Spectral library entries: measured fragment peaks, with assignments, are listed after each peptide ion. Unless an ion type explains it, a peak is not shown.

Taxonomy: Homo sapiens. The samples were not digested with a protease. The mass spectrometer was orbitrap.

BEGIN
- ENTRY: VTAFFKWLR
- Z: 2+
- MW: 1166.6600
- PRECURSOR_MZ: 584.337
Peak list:
120.081   1000 [immonium F]
173.128   157 [a2]
175.119   102 [y1]
183.113   204 [b2-H2O]
201.123   96 [b2]
254.150   88 [b3-H2O]
474.282   99 [y3]
602.376   162 [y4]
749.445   239 [y5]
896.515   234 [y6]
967.552   331 [y7]
1068.593   131 [y8]
END
Posterior probability: 99%

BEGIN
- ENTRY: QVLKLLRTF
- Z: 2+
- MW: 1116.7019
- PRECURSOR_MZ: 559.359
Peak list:
120.081   922 [immonium F]
166.086   92 [y1]
200.139   336 [a2]
210.124   156 [b2-H2O]
211.107   54 [b2-NH3]
228.135   104 [b2]
380.740   46 [y6-NH3²⁺]
389.252   72 [y6²⁺]
423.235   96 [y3]
476.819   91 [b8²⁺]
536.319   275 [y4]
550.846   111 [prec-NH3²⁺]
565.370   57 [b5-NH3]
649.403   509 [y5]
777.498   526 [y6]
890.581   1000 [y7]
END
Posterior probability: 99%

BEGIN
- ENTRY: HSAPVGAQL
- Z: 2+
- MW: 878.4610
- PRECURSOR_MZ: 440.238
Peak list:
110.071   618 [immonium H]
132.102   267 [y1]
207.088   73 [b2-H2O]
225.098   366 [b2]
242.150   364 [y2-H2O]
243.134   341 [y2-NH3]
246.632   46 [b5²⁺]
254.150   57 [int PVG]
275.143   79 [b6²⁺]
278.125   123 [b3-H2O]
296.135   514 [b3]
325.187   86 [int APVG]
393.188   216 [b4]
464.261   70 [a5]
492.256   122 [b5]
521.283   102 [a6]
531.267   326 [b6-H2O]
549.277   1000 [b6]
592.321   223 [a7]
602.304   107 [b7-H2O]
620.316   213 [b7]
END
Posterior probability: 99%